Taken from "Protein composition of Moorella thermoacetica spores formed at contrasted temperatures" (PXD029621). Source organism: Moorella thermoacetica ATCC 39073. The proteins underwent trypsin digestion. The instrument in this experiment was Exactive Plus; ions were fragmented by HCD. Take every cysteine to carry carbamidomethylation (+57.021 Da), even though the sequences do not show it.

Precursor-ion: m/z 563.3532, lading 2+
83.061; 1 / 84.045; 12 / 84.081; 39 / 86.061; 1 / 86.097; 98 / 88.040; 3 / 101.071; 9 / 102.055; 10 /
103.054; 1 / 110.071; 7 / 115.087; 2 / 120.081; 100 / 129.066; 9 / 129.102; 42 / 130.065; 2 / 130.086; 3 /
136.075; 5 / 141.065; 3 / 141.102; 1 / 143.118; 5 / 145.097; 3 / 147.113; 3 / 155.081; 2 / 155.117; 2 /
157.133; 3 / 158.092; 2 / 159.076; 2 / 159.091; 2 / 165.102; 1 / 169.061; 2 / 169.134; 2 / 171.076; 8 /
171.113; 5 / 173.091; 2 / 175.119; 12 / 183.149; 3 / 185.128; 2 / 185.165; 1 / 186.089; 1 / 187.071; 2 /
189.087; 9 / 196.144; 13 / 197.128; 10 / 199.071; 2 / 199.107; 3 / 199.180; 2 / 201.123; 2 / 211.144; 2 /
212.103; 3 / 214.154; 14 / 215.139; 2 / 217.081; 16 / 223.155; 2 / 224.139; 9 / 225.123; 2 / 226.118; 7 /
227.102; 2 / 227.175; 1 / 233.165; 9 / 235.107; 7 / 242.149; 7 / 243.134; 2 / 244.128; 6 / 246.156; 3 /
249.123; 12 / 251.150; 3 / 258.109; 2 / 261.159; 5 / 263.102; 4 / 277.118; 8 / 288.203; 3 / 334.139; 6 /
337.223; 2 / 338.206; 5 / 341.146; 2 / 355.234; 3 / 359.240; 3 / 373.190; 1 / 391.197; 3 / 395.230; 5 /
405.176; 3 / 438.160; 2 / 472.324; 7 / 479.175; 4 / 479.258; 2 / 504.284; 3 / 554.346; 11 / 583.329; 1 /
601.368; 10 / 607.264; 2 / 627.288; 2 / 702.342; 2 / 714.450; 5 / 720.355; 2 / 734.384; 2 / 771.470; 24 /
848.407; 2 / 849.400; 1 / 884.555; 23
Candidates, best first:
- QLLGLELLAR (confidence 0.99)
PTMs: none; Molecular formula: C51H92N14O14; Theoretical neutral mass: 1124.6917 Da; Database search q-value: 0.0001; Observed mass: 1124.692 Da
Fragment matches: 175.119 [y1] | 246.156 [y2] | 359.240 [y3] | 472.324 [y4] | 601.368 [y5] | 714.450 [y6] | 771.470 [y7] | 884.555 [y8] | 242.149 [b2] | 355.234 [b3] | 158.092 [y1-NH3] | 224.139 [b2-H2O] | 225.123 [b2-NH3] | 337.223 [b3-H2O] | 338.206 [b3-NH3] | 395.230 [b4-NH3] | 101.071 [a1] | 214.154 [a2] | 554.346 [precursor-H2O^2+] | 84.045 [E-H2O immonium] | 86.097 [L/I immonium] | 102.055 [E immonium]